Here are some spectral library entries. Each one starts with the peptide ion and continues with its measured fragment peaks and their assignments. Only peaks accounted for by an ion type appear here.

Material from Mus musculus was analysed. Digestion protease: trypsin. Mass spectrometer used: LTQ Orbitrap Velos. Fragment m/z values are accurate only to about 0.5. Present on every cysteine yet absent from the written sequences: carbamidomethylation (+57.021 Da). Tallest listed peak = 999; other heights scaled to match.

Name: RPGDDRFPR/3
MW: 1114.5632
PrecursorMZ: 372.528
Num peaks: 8
175.15 16 y1
272.28 27 y2
288.35 189 y4++
345.90 999 y5++
419.31 36 y3
426.24 344 b4
427.33 75 b4 M+1
480.33 73 y8++
P(correct): 0.99

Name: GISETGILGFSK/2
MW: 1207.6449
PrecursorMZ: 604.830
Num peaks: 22
217.07 42 y2-NH3
234.14 143 y2
240.12 57 b3-H2O
258.24 126 b3
438.23 881 y4
470.26 245 b5-H2O
488.23 277 b5
551.25 882 y5
640.35 278 b7-H2O
658.45 246 b7
664.33 211 y6
721.53 748 y7
771.53 487 b8
822.40 999 y8
823.45 334 y8 M+1
951.56 327 y9
975.49 195 b10
1020.63 195 y10-H2O
1021.62 110 y10-H2O M+1
1038.51 708 y10
1039.55 380 y10 M+1
1134.63 28 y11-NH3
P(correct): 0.99